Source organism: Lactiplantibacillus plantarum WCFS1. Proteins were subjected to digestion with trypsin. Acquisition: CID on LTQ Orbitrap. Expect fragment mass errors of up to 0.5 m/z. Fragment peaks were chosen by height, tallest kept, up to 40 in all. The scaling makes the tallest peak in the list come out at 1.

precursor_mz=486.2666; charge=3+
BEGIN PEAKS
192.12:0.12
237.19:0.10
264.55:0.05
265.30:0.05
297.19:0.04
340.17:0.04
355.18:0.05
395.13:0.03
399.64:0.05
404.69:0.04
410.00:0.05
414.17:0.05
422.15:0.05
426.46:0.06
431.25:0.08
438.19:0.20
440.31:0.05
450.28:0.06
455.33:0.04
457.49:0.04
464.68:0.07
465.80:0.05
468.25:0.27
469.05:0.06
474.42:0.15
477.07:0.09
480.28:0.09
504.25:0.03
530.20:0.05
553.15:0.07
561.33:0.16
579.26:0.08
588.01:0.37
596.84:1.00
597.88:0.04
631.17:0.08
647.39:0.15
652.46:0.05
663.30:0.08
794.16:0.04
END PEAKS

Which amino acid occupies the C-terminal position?
That is lysine (K).

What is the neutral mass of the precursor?
1455.778 Da = 3 × (m/z − 1.00728).

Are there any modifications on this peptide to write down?
No, none.

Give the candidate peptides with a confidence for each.
YTATNKFTVVNAK
Confidence: 99%

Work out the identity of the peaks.
m/z 237.19: a_2
m/z 265.30: b_2
m/z 340.17: b_6²⁺
m/z 431.25: y_4
m/z 480.28: parent-H2O³⁺
m/z 530.20: y_5
m/z 561.33: y_10²⁺
m/z 588.01: y_11-H2O²⁺
m/z 596.84: y_11²⁺

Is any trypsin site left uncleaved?
It contains 1, located after K6.

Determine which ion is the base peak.
The peak at m/z 596.84 is the ion y_11²⁺, which here means the last 11 residues (ATNKFTVVNAK), charge 2+.